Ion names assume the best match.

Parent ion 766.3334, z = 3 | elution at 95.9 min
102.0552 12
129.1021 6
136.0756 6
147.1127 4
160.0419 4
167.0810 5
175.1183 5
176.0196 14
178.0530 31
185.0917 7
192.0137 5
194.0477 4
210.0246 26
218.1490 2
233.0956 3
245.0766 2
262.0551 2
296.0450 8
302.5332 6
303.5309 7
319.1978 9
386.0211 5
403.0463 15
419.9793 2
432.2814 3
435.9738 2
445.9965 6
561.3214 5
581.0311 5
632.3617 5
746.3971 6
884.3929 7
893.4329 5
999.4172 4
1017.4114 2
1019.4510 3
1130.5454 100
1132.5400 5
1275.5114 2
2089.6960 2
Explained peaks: 102.0552: a1, 129.1021: y1-H2O, 147.1127: y1, 218.1490: y2, 233.0956: a2, 319.1978: y3, 432.2814: y4, 561.3214: y5, 632.3617: y6, 746.3971: y7, 884.3929: b7-H2O, 893.4329: y8, 999.4172: b8-H2O, 1017.4114: b8, 1275.5114: b10
Candidate: EMNERLEDEEEM[+15.9949]NAELTAK (99%)
Precursor error: -2.2 ppm; Share of listed intensity explained: 21%; Bond coverage: 10 of 18; Observed mass: 2295.978 Da; Order not fixed by the main ion series: E1-D8

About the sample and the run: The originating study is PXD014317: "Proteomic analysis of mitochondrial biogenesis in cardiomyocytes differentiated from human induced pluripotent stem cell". Species in the dataset: Homo sapiens and Mus musculus. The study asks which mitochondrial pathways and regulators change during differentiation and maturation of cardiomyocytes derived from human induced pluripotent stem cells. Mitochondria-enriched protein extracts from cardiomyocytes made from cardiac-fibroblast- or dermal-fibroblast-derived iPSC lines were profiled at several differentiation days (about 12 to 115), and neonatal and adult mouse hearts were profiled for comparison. The sample: material: iPSC-derived cardiomyocytes; time: day 105 of differentiation; extract: mitochondria-enriched protein extract. The proteins were cleaved with trypsin. Run on Q Exactive.